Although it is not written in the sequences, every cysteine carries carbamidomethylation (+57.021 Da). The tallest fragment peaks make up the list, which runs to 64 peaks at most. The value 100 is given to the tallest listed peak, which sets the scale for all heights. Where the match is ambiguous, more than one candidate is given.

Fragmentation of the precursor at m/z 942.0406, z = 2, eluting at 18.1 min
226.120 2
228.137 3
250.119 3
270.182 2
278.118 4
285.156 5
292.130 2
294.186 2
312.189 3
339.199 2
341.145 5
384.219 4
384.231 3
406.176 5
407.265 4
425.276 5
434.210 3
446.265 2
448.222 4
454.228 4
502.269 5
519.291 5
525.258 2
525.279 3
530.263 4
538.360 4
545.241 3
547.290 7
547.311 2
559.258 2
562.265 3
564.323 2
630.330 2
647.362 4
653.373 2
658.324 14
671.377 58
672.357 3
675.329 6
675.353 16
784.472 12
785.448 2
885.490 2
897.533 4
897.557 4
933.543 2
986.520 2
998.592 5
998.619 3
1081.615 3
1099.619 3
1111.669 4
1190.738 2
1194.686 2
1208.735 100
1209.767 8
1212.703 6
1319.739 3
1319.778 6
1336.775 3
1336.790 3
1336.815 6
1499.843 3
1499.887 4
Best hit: VGINYQPLTIIPGADLAK
Conf.: near certain
Other possibilities: none close
Modifications: none
Mass error: +5.4 ppm
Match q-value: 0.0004
Measured neutral mass: 1882.067 Da
Residues whose order the peaks leave open: V1-I3, P12-A14, D15-K18
Ion assignments: {"int. QP": 226.120, "int. IN": 228.137, "b3": 270.182, "int. GIN": 285.156, "int. YQ": 292.130, "int. PGAD": 341.145, "b4": 384.219, "int. NYQ": 406.176, "int. PLTI": 425.276, "y4": 446.265, "int. GINY": 448.222, "int. YQPL": 502.269, "a5": 519.291, "b5-NH3": 530.263, "int. PLTII": 538.360, "b5": 547.290, "y7-H2O": 653.373, "b6-NH3": 658.324, "y7": 671.377, "b6": 675.353, "b8": 885.490, "y9": 897.533, "b9": 986.520, "y10": 998.592, "b10-H2O": 1081.615, "b10": 1099.619, "y11": 1111.669, "y12-H2O": 1190.738, "b11-H2O": 1194.686, "y12": 1208.735, "b11": 1212.703, "y13-NH3": 1319.739, "y13": 1336.790, "y14": 1499.843}

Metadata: Sample species: Strongyloides stercoralis. The sample: material: infective third-stage larvae (iL3); time: 3 days agar plate culture; extract: RapiGest SF in TEAB lysate, tryptic digest. Proteolysis was carried out with trypsin. Measurements were performed with TripleTOF 5600 as the instrument.